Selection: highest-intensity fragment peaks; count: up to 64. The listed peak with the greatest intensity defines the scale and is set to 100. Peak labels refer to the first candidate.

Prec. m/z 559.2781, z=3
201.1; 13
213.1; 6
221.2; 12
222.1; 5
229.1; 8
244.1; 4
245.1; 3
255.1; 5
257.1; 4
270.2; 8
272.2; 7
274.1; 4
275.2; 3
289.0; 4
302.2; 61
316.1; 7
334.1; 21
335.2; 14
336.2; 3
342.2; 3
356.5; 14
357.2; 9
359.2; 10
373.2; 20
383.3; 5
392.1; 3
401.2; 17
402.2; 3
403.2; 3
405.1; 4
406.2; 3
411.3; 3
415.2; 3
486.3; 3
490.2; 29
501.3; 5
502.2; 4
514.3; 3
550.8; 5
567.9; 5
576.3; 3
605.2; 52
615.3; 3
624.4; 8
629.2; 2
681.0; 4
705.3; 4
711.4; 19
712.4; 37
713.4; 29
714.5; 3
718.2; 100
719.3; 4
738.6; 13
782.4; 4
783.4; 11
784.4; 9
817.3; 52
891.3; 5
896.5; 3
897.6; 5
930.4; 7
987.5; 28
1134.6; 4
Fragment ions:
m/z 576.3: y5
m/z 705.3: y6 +E
m/z 891.3: y7 +W
m/z 1134.6: y9 +DQ
m/z 567.9: y9²⁺
m/z 624.4: y10²⁺ +L
m/z 681.0: y11²⁺ +L
m/z 738.6: y12²⁺ +D
m/z 201.1: b2 +AE
m/z 316.1: b3 +D
m/z 486.3: b8²⁺
m/z 550.8: b9²⁺ +E
m/z 357.2: y3-NH3
m/z 401.2: a4
Possible identities:
1. AEDLLDQWEDSVKK | fairly confident, 90%
Modified residues: none
Theoretical neutral mass: 1674.8101 Da
Precursor error: +1.4 ppm
Matched intensity: 13%
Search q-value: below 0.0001
Protein: Glutamate synthase [NADPH] large chain (gltA, P39812)
Location: 1452-1465
Species: Bacillus subtilis
Precursor neutral mass: 1674.812 Da

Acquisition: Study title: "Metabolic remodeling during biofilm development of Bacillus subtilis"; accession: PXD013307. The origin of the sample is Bacillus subtilis subsp. subtilis NCIB 3610 = ATCC 6051 = DSM 10. Peptides were generated by digestion with trypsin. Fragmentation: HCD. Low-resolution MS/MS; allow 0.5 m/z on fragment masses.